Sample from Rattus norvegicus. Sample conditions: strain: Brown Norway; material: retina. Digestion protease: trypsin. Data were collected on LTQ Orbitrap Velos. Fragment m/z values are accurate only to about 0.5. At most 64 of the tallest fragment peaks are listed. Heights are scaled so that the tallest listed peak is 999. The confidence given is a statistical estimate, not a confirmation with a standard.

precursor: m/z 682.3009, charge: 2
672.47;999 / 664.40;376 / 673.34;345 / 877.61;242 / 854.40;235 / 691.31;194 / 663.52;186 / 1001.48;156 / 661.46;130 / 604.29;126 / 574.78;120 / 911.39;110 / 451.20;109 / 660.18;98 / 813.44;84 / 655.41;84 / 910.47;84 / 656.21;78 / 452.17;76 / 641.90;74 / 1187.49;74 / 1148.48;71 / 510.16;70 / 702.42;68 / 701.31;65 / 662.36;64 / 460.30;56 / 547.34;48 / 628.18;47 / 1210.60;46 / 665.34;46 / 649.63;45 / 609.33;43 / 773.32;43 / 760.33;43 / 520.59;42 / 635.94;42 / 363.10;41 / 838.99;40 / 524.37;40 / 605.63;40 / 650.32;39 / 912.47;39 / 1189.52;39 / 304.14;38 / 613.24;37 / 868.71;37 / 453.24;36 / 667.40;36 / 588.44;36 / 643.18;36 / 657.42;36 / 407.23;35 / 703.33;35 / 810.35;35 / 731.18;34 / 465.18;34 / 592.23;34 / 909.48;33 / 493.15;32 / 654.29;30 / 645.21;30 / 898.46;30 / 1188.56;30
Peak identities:
y2 304.14
y4 460.30
y5 547.34
y6 604.29
y7 691.31
y8 854.40
y9 1001.48
y10 1148.48
y10++ 574.78
b3 363.10
b4 510.16
b6 760.33
b11 1189.52
b4-NH3 493.15
a5 645.21
Sequences that fit:
- TNM[Oxidation]FYSGSGVER (0.99)
Chemical formula: C57H86N16O21S; Intensity explained: 22%; Cleavages seen: 9 of 11; From protein: Lengsin (Lgsn, Q7TT51); Position in protein: 377-388; Species: Rattus norvegicus; Neutral mass: 1362.587 Da; Residues whose order the peaks leave open: T1-N2, G9-V10